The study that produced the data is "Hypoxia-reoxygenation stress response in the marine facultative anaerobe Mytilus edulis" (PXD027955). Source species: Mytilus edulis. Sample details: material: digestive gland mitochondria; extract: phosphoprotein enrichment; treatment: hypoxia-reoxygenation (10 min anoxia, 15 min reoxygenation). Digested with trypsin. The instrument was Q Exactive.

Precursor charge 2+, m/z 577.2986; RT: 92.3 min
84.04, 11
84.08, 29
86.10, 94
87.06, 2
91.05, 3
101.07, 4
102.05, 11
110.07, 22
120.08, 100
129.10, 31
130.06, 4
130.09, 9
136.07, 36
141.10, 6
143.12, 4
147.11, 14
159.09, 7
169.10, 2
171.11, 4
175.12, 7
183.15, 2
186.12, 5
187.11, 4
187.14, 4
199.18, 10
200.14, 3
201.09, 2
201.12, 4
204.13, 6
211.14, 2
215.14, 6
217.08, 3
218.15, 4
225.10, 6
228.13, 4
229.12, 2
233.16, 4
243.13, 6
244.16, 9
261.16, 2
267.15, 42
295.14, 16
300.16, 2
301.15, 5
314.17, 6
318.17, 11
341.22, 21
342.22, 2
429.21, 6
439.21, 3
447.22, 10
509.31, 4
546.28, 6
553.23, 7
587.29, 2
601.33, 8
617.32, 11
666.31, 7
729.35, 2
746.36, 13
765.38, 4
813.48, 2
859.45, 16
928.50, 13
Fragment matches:
147.11,y1 +K
204.13,y2 +G
318.17,y3 +N
447.22,y4 +E
546.28,y5 +V
617.32,y6 +A
746.36,y7 +E
859.45,y8 +L
295.14,b2 +FF
129.10,y1-H2O
130.09,y1-NH3
186.12,y2-H2O
187.11,y2-NH3
301.15,y3-NH3
429.21,y4-H2O
300.16,y6-H2O(2+)
267.15,a2
143.12,int(AV-CO)
171.11,int(AV)
201.09,int(EA)
201.12,int(VE-CO)
215.14,int(LE-CO)
229.12,int(VE)
233.16,int(FL-CO)
243.13,int(LE)
261.16,int(FL)
314.17,int(LEA)
84.04,imm. E-H2O
84.08,imm. K-NH3
86.10,imm. L/I
87.06,imm. N
102.05,imm. E
120.08,imm. F
Candidate sequences:
  FFLEAVENGK (secure, 99%)
Modified residues: none; Monoisotopic mass: 1152.5815 Da; Matched intensity: 70%; Measured neutral mass: 1152.583 Da; Residues whose order the peaks leave open: none